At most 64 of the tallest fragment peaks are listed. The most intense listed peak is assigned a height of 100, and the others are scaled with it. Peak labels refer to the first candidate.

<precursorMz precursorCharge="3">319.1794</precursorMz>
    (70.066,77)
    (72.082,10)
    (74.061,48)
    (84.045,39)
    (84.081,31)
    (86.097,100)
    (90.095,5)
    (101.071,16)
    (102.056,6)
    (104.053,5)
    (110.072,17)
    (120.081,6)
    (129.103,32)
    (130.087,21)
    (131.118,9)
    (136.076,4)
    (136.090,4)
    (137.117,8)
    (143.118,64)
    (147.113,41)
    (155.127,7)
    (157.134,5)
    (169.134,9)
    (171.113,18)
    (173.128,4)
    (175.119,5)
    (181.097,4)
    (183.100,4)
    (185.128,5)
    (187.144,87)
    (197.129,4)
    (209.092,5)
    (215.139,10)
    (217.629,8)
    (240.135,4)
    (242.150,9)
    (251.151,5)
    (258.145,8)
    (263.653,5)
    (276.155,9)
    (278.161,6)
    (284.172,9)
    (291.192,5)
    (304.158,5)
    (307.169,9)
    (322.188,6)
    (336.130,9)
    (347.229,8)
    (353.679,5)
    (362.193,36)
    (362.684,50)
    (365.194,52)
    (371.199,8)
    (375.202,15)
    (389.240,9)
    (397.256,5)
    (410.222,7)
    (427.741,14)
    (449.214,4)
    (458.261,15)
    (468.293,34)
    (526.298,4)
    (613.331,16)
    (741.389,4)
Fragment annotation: y1^2 = 74.061, immonium E-H2O = 84.045, immonium K-NH3 = 84.081, immonium L/I = 86.097, immonium Q = 101.071, immonium E = 102.056, immonium H = 110.072, y1-H2O = 129.103, y1-NH3 = 130.087, y1 = 147.113, a2 = 187.144, b2-H2O = 197.129, b2 = 215.139, internal LQ = 242.150, internal HI = 251.151, y2-H2O = 258.145, y4^2 = 263.653, y2 = 276.155, y5^2 = 307.169, y6-H2O^2 = 362.193, y6-NH3^2 = 362.684, y6^2 = 371.199, y3 = 389.240, y7^2 = 427.741, y4 = 526.298, y5 = 613.331, y6 = 741.389
Ranking:
* TLQSHIEK, probability 99%
Calculated monoisotopic mass: 954.5134 Da | Mass error: +3.1 ppm | Bonds covered: 7 of 7 | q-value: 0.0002 | Protein: CDK5RAP3 protein homolog (CG30291, Q95SK3) | Location: 484-491 | Protein's organism: Drosophila melanogaster | Precursor neutral mass: 954.516 Da | Residues the ladder does not order: none

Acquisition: In terms of species, the sample is from Drosophila melanogaster. Experimental condition: strain: S2R+; material: cells; silac mix: Hakai knockdown (heavy) vs lacZ control knockdown (light), forward. Digested with trypsin. Instrument: Q Exactive Plus (fragmentation by HCD).